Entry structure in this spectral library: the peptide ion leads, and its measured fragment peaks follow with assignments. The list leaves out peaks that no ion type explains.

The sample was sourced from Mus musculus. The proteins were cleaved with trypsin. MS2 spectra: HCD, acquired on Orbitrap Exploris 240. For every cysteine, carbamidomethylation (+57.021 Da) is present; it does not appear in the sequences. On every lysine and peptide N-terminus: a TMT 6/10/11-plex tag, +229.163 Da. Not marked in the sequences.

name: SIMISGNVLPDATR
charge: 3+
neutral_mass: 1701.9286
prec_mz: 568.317
MZ: [145.061, 158.092, 172.072, 175.119, 213.087, 230.170, 259.104, 259.140, 280.145, 284.124, 317.202, 347.204, 402.290, 430.286, 462.231, 533.332, 542.257, 559.283, 561.326, 646.417, 672.367, 674.411, 761.444, 771.435, 800.445, 818.462, 904.512, 932.507, 1029.531, 1031.576]
rel_int: [53, 59, 82, 302, 77, 304, 92, 45, 119, 53, 69, 357, 54, 258, 111, 64, 66, 1000, 737, 52, 367, 406, 160, 68, 50, 232, 122, 525, 49, 71]
label: ["internal-SG", "y1-NH3+", "internal-GN", "y1+", "internal-PD", "tag ion", "internal-SGN", "y2-NH3+", "y5++", "internal-PDA", "b1+", "y3+", "a2+", "b2+", "y4+", "a3+", "y5-NH3+", "y5+", "b3+", "a4+", "y6+", "b4+", "b5+", "y7+", "b6-H2O+", "b6+", "a7+", "b7+", "y10+", "b8+"]
Confidence in the match: high

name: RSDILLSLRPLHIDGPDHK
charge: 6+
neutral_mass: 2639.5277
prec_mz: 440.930
MZ: [110.071, 213.086, 257.174, 270.108, 294.671, 351.213, 363.213, 376.277, 382.718, 391.723, 407.755, 428.605, 449.237, 464.296, 498.652, 505.779, 507.811, 513.339, 544.338, 588.332, 620.373, 628.364, 633.890, 747.474, 816.000]
rel_int: [1000, 53, 167, 46, 450, 86, 70, 471, 35, 222, 76, 56, 176, 41, 185, 49, 50, 123, 190, 34, 40, 52, 46, 70, 45]
label: ["imm H", "internal-PD", "y2++", "internal-DGP", "b3++", "b4++", "y4++", "y1+", "y5-H2O++", "y5++", "b5++", "b9+++", "y6++", "b6++", "b11+++", "y7++", "b7++", "y2+", "b12+++", "b3+", "b14+++", "y3+", "b9-NH3++", "b11++", "b12++"]
Confidence in the match: high

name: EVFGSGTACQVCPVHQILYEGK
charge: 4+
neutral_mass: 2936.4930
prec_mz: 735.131
MZ: [110.071, 120.081, 133.043, 136.076, 230.170, 266.124, 289.096, 334.187, 357.159, 359.213, 376.275, 379.209, 388.164, 433.297, 458.281, 462.245, 494.218, 544.330, 562.339, 575.329, 605.349, 608.848, 662.370, 688.415, 706.908, 725.402, 749.403, 778.417, 786.923, 788.413, 806.424, 838.487, 879.478, 889.461, 907.472, 951.573, 960.498, 978.509, 993.971, 1050.512, 1079.630, 1138.540, 1216.689, 1266.596, 1315.749, 1412.811]
rel_int: [643, 202, 499, 513, 496, 205, 328, 85, 170, 200, 309, 98, 119, 1000, 470, 159, 86, 111, 751, 135, 424, 158, 511, 97, 114, 951, 401, 89, 158, 99, 463, 732, 139, 355, 414, 388, 138, 451, 150, 86, 287, 127, 214, 112, 100, 108]
label: ["imm H", "imm F", "imm C(cam)", "imm Y", "tag ion", "internal-HQ", "internal-CQ", "internal-PVH", "internal-VCP", "b1+", "y1+", "internal-HQI", "internal-CQV", "y2+", "b2+", "internal-PVHQ", "internal-CPVH", "y3-H2O+", "y3+", "internal-PVHQI", "b3+", "y8++", "b4+", "internal-PVHQIL", "y10++", "y4+", "b5+", "y11-NH3++", "y11++", "b6-H2O+", "b6+", "y5+", "a7+", "b7-H2O+", "b7+", "y6+", "b8-H2O+", "b8+", "b16++", "b17++", "y7+", "b9+", "y8+", "b10+", "y9+", "y10+"]
Confidence in the match: high